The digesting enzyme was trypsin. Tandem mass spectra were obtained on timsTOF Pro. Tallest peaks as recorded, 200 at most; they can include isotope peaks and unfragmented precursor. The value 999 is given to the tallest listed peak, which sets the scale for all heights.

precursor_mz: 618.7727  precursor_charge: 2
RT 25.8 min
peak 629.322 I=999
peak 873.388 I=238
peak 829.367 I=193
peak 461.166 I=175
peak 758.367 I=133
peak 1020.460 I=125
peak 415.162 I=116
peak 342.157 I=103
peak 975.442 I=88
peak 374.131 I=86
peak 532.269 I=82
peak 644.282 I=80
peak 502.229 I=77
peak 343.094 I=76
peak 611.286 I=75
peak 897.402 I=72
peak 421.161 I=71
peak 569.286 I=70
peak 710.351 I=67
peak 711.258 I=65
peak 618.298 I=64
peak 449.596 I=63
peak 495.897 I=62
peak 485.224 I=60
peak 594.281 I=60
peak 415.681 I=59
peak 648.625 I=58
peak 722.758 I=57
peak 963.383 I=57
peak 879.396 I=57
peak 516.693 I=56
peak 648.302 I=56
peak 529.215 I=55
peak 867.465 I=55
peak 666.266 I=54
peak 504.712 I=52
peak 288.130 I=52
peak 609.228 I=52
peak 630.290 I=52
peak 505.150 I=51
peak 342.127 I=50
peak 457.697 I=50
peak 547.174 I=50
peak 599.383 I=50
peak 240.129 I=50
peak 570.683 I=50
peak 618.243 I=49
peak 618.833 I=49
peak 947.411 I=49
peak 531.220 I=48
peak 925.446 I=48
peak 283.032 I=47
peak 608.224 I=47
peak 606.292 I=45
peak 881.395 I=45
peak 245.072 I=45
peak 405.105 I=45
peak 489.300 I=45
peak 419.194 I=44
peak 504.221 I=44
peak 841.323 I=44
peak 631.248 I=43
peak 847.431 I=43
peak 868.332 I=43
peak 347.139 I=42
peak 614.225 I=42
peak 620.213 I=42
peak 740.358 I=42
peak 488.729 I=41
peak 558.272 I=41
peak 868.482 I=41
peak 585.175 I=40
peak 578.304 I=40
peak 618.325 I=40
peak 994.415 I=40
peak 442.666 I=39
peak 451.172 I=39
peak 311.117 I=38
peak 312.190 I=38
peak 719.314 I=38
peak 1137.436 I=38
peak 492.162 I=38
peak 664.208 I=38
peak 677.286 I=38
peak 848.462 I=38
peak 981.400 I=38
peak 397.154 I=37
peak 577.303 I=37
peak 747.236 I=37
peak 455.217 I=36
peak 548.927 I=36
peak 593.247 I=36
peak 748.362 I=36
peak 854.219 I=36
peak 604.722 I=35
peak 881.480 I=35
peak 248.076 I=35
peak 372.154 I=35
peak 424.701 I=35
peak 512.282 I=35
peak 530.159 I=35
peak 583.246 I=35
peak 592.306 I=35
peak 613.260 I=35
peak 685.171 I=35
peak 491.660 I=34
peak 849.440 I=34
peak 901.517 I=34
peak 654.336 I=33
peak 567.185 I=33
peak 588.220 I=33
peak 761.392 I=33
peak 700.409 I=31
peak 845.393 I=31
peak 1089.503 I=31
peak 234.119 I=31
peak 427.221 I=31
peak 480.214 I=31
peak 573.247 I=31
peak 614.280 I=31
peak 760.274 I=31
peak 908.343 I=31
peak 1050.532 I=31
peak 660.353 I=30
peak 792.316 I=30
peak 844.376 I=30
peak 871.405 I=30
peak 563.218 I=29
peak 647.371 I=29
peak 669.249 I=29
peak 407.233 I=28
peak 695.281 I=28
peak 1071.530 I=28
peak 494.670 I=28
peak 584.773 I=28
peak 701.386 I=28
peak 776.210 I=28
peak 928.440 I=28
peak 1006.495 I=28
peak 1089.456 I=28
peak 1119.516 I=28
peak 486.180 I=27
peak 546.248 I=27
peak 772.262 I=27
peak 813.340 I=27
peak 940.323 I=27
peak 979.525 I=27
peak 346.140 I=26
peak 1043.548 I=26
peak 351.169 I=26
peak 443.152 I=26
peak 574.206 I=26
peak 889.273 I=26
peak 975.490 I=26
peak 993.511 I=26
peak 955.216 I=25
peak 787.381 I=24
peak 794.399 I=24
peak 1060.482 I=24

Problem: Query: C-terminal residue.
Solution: Glutamate, i.e. E.

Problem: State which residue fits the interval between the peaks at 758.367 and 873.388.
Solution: The residue matching the gap of 115.021 is aspartate (D), residue mass 115.027.

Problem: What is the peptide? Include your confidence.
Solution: ESFDEPLRDE, 99%

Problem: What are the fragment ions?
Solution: 629.322 (y5); 873.388 (y7); 461.166 (b4-H2O); 758.367 (y6); 1020.460 (y8); 532.269 (y4); 502.229 (y8-NH3 2+); 342.127 (internal DEP); 608.224 (b5); 245.072 (y2-H2O); 419.194 (y3); 740.358 (y6-H2O); 346.140 (b3-H2O)

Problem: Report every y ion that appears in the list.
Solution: y3, y4, y5, y6, y7 and y8.

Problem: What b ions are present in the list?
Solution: b5.

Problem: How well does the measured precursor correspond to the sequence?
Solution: +0.2 ppm, based on a calculated m/z of 618.7726.